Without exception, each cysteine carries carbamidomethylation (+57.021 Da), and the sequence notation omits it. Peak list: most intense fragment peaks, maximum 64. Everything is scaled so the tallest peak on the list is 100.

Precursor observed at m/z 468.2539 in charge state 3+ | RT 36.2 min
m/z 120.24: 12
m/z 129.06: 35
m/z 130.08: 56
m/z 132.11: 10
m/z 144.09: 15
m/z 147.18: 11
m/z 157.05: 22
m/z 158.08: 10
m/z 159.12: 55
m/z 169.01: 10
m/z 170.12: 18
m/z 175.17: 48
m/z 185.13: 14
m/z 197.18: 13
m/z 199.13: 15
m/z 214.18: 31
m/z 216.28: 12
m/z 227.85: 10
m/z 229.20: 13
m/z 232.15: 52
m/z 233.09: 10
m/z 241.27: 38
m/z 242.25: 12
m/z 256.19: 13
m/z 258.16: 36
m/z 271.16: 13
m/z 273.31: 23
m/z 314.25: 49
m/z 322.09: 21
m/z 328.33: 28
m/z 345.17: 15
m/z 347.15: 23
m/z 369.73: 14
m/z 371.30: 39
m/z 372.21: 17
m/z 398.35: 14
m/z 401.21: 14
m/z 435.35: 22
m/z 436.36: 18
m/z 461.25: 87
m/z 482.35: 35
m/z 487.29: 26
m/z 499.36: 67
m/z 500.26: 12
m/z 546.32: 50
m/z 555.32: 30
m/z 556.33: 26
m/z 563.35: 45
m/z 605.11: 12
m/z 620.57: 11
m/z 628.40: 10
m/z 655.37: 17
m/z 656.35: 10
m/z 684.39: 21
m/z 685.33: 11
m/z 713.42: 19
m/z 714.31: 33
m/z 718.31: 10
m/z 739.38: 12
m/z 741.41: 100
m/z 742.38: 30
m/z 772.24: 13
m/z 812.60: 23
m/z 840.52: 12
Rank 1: LGRLDEGVQIM[+15.9949]R
Confidence: 99%
Not ruled out: nothing close
Modifications: oxidation on M11; Monoisotopic mass: 1401.7398 Da; Precursor error: +0.0 ppm; Cleavages seen: 8 of 11; Protein match: Luciferase-like protein (MSMEI_5564, I7GFN4); Location: 136-147; Taxon: Mycolicibacterium smegmatis; Precursor neutral mass: 1401.740 Da
Fragment ions: y1 = 175.17; y2 = 322.09; b7²⁺ = 371.30; y3 = 435.35; y8²⁺ = 482.35; b5 = 555.32; y4 = 563.35; b6 = 684.39; b6 13C = 685.33; b7 = 741.41; b7 13C = 742.38; b8 = 840.52

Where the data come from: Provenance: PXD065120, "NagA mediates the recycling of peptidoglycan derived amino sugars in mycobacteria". The sample material stems from Mycolicibacterium smegmatis. Whole-cell proteomics of Mycobacterium smegmatis wild type and a nagA deletion mutant grown in 7H9 medium to mid-exponential phase. The study asks how loss of the GlcNAc-6-P deacetylase NagA changes cell wall related protein abundance. Conditions of this sample: material: whole cells; medium: Middlebrook 7H9; time: mid-exponential phase (OD600 0.8); genotype: wild type. The proteins underwent trypsin digestion. Spectra were acquired on Orbitrap Fusion. Fragments were measured at unit resolution, so match them within 0.5 m/z.